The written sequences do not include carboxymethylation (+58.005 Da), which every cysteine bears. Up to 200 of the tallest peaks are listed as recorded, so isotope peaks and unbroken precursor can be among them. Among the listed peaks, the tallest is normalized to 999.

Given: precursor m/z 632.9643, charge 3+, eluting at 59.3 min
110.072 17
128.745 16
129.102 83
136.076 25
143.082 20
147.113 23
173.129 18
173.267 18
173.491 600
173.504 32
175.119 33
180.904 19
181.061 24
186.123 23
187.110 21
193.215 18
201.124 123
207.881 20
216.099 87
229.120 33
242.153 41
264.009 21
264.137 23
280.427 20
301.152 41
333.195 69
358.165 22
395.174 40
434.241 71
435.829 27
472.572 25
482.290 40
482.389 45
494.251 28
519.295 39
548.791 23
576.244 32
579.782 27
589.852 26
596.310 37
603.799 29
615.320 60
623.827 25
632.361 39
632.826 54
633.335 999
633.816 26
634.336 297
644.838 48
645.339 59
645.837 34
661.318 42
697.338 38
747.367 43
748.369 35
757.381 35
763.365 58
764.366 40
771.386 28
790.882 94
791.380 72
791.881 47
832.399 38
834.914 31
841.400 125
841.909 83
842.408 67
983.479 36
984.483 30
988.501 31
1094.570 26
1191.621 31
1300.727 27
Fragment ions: y1 175.119, y5 519.295, y7 763.365, y11^2 603.799, y12^2 661.318, y14^2 747.367, y15^2 790.882, y16^2 841.400, b2 216.099, y9-NH3^2 494.251, y16-H2O^2 832.399, y7 13C 764.366, y15^2 13C 791.380, y15^2 13C2 791.881, y16^2 13C 841.909, y16^2 13C2 842.408
Peptide: SQTSTADSDLKEDGISSR (prob. 90%)
PTMs: none; Molecular formula: C74H125N23O35; Calculated monoisotopic mass: 1895.8708 Da; Precursor mass error: +0.1 ppm; Cleavages seen: 8 of 17; From protein: MAP/microtubule affinity-regulating kinase 3 (MARK3, P27448); Precursor neutral mass: 1895.871 Da; Residues whose order the peaks leave open: S1-Q2, T5-A6, S8-K11, E12-D13, G14-S17

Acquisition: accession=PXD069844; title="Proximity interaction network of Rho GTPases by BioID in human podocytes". The sample originates from Homo sapiens. Conditions of this sample: material: immortalized podocytes, streptavidin pulldown; treatment: BioID bait Rac1; genotype: wild type. Cleaved with trypsin. Source instrument: Orbitrap Fusion.